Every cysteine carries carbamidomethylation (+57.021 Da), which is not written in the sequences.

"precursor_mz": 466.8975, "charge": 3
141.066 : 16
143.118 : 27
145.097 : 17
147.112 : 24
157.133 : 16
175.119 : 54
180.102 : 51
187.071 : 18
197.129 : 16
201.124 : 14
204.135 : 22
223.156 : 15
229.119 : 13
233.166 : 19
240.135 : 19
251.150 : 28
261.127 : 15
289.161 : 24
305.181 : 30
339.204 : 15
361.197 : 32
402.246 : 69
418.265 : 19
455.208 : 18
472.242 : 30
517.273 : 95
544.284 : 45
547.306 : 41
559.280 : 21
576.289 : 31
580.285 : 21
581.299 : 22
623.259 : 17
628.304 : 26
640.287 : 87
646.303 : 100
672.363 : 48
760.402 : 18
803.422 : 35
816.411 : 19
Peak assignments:
175.119: y1
201.124: int(DL-CO)
223.156: a2
229.119: int(DL)
251.150: b2
261.127: int(LM[Oxidation])
289.161: y2
402.246: y3
455.208: b4
517.273: y4
576.289: b6-CH4SO
623.259: b6-NH3
628.304: y5-H2O
640.287: b6
Peptide: HLM[Oxidation]GQGLEDLNR
Certainty: 0.99
Alternative assignments: none
Mods: oxidation on M3 | Explained intensity: 41% | Cleavages seen: 7 of 11 | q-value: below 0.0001 | From protein: Cytochrome P450 family 8 subfamily B member 1 (Cyp8b1, G3V8J2) | Location: 128-139 | Species: Rattus norvegicus | Observed mass: 1397.671 Da | Stretches of unproven order: H1-L2, M3-G4, Q5-G6, L7-E8

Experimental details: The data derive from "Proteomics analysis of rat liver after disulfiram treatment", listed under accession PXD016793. Origin (species): Rattus norvegicus. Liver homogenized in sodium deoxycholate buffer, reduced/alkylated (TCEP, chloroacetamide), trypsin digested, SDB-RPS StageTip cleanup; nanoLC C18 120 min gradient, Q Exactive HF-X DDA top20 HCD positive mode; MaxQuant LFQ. The digestion used trypsin. The technique used to fragment the peptides was HCD.